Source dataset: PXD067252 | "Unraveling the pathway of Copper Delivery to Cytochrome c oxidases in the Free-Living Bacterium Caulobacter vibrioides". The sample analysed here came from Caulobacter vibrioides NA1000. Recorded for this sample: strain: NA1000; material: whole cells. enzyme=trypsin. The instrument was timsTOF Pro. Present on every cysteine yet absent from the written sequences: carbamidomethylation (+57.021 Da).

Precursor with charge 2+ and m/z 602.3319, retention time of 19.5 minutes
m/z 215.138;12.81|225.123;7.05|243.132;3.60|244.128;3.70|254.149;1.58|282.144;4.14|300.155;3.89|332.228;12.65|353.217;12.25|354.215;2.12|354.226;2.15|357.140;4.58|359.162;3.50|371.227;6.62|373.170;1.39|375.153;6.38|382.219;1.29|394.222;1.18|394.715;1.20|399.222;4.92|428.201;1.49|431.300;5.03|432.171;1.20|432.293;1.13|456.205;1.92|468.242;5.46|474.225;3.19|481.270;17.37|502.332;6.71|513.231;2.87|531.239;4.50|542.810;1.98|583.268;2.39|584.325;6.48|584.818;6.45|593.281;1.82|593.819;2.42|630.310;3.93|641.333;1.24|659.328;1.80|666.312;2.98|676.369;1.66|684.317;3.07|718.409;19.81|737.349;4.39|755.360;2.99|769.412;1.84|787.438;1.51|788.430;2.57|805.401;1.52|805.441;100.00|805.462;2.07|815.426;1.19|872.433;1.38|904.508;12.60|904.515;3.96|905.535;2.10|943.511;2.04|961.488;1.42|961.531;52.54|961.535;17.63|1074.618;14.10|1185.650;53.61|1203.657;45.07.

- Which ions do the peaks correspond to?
  y3 332.228
y4 431.300
y5 502.332
y7 718.409
y8 805.441
y9 904.508
y10 961.531
y10^2+ 481.270
y11 1074.618
b2 243.132
b3 300.155
b4 399.222
b9 872.433
y8-H2O 787.438
y8-H2O^2+ 394.222
y8-NH3^2+ 394.715
y10-H2O 943.511
b2-H2O 225.123
b3-H2O 282.144
b5-H2O 468.242
b6-H2O 583.268
b7-H2O 684.317
b8-H2O 755.360
a2 215.138
a4 371.227
prec-NH3^2+ 593.819
prec 1203.657
int(GVS) 244.128
int(SDTA) 375.153

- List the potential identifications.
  {"EIGVSDTAVGKK": "99%"}

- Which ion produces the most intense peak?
  m/z 805.441, ion y8, the last 8 residues (SDTAVGKK), charge 1+.

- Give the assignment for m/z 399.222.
  The peak at m/z 399.222 comes from b4, that is, the first 4 residues (EIGV), charge 1+.

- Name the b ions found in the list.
  b2, b3, b4 and b9.